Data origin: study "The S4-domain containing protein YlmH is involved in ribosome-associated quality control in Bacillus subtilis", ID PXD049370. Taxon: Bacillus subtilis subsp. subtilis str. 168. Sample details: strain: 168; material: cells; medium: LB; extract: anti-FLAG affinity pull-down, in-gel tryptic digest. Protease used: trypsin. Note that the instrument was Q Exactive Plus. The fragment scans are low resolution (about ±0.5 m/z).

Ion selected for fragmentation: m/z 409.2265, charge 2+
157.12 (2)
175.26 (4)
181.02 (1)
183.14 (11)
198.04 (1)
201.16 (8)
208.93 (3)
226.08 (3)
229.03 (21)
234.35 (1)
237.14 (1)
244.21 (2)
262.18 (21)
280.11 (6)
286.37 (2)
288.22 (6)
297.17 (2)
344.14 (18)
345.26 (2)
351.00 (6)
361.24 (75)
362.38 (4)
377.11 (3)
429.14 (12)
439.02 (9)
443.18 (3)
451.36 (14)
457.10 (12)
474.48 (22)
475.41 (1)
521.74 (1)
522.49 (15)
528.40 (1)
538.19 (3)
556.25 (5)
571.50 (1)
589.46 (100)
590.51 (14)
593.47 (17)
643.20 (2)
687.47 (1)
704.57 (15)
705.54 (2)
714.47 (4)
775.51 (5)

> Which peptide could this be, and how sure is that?
#1 LDDIVSR	90%

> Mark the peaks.
157.12 is y1-H2O, 175.26 is y1, 201.16 is a2, 229.03 is b2, 262.18 is y2, 344.14 is b3, 361.24 is y3, 362.38 is y3 iso1, 457.10 is b4, 474.48 is y4, 475.41 is y4 iso1, 538.19 is b5-H2O, 556.25 is b5, 589.46 is y5, 590.51 is y5 iso1, 704.57 is y6, 705.54 is y6 iso1

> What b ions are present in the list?
b2, b3, b4 and b5.